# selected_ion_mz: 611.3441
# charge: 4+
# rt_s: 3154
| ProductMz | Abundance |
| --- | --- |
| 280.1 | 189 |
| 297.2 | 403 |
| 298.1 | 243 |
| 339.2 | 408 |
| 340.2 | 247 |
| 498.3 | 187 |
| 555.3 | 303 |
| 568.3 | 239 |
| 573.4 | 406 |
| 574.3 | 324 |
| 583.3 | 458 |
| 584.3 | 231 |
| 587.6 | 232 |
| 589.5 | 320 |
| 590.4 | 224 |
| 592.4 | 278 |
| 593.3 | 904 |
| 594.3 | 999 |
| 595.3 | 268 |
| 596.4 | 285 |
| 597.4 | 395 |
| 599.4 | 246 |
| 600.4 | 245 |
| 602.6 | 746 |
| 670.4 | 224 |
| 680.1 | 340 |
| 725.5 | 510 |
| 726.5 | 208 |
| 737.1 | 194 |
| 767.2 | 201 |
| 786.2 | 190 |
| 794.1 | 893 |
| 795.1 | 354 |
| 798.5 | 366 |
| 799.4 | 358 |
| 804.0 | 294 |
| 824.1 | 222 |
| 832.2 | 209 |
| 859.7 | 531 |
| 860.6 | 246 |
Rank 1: SRPLTGLMDLAKEMTKEALPIK
Estimated confidence: highly likely, 90%
Close rivals: n/a
PTMs: none | Share of listed intensity explained: 39% | Cleavages seen: 6 of 21 | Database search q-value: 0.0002 | Observed mass: 2441.347 Da | Residues whose order the peaks leave open: S1-T5, G6-L7, D9-L10, A11-T15, E17-K22
Ions assigned:
m/z 339.2: y3-H2O
m/z 555.3: b5
m/z 573.4: y15+++
m/z 594.3: b6-H2O
m/z 595.3: b6-H2O M+1
m/z 670.4: y6
m/z 680.1: y12++
m/z 725.5: b7
m/z 726.5: b7 M+1
m/z 794.1: y14++
m/z 798.5: y7
m/z 859.7: y15++

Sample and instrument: The sample: run type: standard; material: synthetic tryptic peptide pool. Peptides were fragmented with CID and the spectra were recorded on Orbitrap Fusion ETD. Fragments were measured at unit resolution, so match them within 0.5 m/z. No biological sample was used; the peptides were synthesised.